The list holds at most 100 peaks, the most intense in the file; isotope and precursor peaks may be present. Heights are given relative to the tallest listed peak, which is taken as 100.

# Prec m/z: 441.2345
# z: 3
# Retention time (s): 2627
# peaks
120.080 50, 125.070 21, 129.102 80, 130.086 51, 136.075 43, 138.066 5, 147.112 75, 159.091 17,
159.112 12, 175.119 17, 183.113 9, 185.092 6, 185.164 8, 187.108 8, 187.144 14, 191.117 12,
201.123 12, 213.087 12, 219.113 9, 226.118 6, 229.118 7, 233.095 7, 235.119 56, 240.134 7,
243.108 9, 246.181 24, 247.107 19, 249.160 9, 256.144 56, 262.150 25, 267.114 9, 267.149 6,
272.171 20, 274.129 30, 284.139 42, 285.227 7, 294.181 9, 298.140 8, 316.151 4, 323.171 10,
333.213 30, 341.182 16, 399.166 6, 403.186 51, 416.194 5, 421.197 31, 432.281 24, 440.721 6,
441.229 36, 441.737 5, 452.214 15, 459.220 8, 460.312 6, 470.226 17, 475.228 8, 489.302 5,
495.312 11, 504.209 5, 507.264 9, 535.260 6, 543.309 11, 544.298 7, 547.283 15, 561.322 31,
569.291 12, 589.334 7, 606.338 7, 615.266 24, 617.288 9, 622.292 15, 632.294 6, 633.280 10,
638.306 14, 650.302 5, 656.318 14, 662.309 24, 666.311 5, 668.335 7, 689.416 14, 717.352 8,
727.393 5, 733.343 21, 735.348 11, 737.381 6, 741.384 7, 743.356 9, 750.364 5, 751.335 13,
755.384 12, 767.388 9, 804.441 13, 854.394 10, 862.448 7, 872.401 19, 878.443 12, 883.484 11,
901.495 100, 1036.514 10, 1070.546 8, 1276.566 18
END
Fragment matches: y1 147.112 | y2 246.181 | y3 333.213 | y4 432.281 | y5 561.322 | y6 689.416 | y7 804.441 | y8 901.495 | b2 235.119 | b3 421.197 | b5 633.280 | y1-H2O 129.102 | y1-NH3 130.086 | y5-H2O 543.309 | y8-H2O 883.484 | y9-NH3 1070.546 | b3-H2O 403.186 | b5-H2O 615.266 | b6-H2O 743.356 | b7-H2O 872.401 | internal-EVS-H2O 298.140 | internal-EVS 316.151 | internal-PDK 341.182 | internal-WPD 399.166 | internal-PDKE 470.226 | internal-PDKEV 569.291 | imm(W) 159.091
Assignment: HPWPDKEVSVK
Confidence: firm
Theoretical neutral mass: 1320.6826 Da | Error: -0.7 ppm | Share of listed intensity explained: 45% | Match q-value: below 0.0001 | Protein match: Uncharacterized protein (g.8923, A0A1B6GQ14) | Residues: 7-17 | Precursor neutral mass: 1320.682 Da | Residues the ladder does not order: H1-P2

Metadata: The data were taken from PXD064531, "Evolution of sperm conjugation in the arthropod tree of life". Sample conditions: organism: Cuerna striata; material: spermatostyles (pooled from several males); extract: SDS-PAGE gel slice, in-gel tryptic digest; fraction: gel slice 2. Enzyme: trypsin. Analysis was carried out on Orbitrap Fusion Lumos.